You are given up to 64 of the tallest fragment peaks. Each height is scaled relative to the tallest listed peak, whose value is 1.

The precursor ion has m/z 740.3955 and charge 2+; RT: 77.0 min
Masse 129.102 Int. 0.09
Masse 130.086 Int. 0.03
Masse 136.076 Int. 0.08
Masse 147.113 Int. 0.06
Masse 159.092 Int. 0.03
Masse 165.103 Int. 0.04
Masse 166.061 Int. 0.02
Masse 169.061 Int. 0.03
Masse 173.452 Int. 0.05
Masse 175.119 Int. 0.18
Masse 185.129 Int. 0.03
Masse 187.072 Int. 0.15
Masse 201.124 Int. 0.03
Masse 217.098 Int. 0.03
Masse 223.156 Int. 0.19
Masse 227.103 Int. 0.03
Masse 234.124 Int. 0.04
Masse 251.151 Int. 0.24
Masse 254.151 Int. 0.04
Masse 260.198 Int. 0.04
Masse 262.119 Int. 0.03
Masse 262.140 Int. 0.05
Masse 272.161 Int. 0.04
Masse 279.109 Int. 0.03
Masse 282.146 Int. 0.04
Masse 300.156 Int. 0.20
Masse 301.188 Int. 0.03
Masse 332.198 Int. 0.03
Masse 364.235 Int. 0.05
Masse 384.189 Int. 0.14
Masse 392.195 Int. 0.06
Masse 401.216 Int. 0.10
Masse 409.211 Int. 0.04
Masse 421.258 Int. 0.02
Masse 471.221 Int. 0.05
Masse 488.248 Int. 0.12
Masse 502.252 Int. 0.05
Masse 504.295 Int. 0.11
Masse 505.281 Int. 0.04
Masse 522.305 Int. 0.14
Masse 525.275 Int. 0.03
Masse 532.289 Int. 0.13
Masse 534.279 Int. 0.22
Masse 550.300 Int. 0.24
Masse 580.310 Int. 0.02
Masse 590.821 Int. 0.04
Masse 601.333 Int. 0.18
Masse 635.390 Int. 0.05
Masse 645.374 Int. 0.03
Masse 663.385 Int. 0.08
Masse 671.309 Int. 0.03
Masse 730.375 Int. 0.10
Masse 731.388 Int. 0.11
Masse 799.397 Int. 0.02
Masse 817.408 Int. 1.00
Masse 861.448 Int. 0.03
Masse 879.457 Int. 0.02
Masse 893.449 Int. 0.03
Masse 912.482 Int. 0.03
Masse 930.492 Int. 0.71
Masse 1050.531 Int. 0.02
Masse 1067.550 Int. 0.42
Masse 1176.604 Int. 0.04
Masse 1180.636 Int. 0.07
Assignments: 169.061 [b2-H2O]; 175.119 [y1]; 187.072 [b2]; 201.124 [int. IS]; 223.156 [int. LH-CO]; 227.103 [int. PE]; 251.151 [int. LH]; 272.161 [a3]; 282.146 [b3-H2O]; 300.156 [b3]; 332.198 [b6++]; 364.235 [int. LLH]; 384.189 [y3-NH3]; 401.216 [y3]; 409.211 [y7++]; 421.258 [int. GLLH]; 471.221 [y4-NH3]; 488.248 [y4]; 522.305 [a5]; 525.275 [y9-H2O++]; 532.289 [b5-H2O]; 534.279 [y9++]; 550.300 [b5]; 590.821 [y10++]; 601.333 [y5]; 635.390 [a6]; 645.374 [b6-H2O]; 663.385 [b6]; 730.375 [y6]; 731.388 [parent-H2O++]; 799.397 [y7-H2O]; 817.408 [y7]; 861.448 [b8-H2O]; 879.457 [b8]; 912.482 [y8-H2O]; 930.492 [y8]; 1050.531 [y9-NH3]; 1067.550 [y9]; 1180.636 [y10]
Candidate peptides:
- EGLLHISEISPER - 99%
Modified residues: none; Calculated monoisotopic mass: 1478.7729 Da; Mass error: +2.4 ppm; Protein match: Polyribonucleotide nucleotidyltransferase (pnp, Q8RIA1); Protein positions: 658-670

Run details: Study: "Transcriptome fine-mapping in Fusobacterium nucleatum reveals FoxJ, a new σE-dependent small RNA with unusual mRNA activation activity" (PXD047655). The material is from Fusobacterium nucleatum subsp. nucleatum ATCC 23726. Experimental condition: strain: ATCC 23726; material: cells; genome: NZ_CP028109.1. For digestion, trypsin was used. Mass spectrometer: Orbitrap Fusion. Fragmentation method: HCD.